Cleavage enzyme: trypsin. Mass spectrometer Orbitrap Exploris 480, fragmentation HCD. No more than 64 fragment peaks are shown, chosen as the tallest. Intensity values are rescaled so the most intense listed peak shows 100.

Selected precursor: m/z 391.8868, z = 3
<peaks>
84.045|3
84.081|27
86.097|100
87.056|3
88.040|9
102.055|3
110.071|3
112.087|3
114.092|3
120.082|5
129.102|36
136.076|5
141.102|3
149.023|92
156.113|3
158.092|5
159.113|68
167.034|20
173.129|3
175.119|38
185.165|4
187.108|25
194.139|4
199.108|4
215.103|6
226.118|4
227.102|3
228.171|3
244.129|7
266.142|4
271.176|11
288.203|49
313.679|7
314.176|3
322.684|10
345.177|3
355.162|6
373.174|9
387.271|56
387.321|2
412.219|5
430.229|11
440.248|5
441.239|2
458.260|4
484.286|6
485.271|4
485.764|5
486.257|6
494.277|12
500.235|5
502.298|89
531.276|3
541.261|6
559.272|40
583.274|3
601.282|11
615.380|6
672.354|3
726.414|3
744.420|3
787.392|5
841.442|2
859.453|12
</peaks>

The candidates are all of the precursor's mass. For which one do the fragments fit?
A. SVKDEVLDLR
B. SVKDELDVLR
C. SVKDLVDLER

B; SVKDELDVLR. Ion matches (b and y): 9 for A, 13 for B and 6 for C.

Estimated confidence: secure
Matched peaks: y1 at 175.119; y2 at 288.203; y3 at 387.271; y3++ at 194.139; y4 at 502.298; y5 at 615.380; y6 at 744.420; y7 at 859.453; y8++ at 494.277; b2 at 187.108; b4 at 430.229; b5 at 559.272; b6 at 672.354; y1-NH3 at 158.092; y2-NH3 at 271.176; y4-H2O at 484.286; y4-NH3 at 485.271; y6-H2O at 726.414; y7-H2O at 841.442; y8-NH3++ at 485.764; b4-H2O at 412.219; b5-H2O at 541.261; a2 at 159.113; a5 at 531.276; int(DV) at 215.103; int(VK) at 228.171; int(KD) at 244.129; int(KDE-H2O) at 355.162; int(KDE) at 373.174; int(KDEL) at 486.257; imm. E-H2O at 84.045; imm. K-NH3 at 84.081; imm. L/I at 86.097; imm. D at 88.040; imm. E at 102.055; imm. R-NH3 at 112.087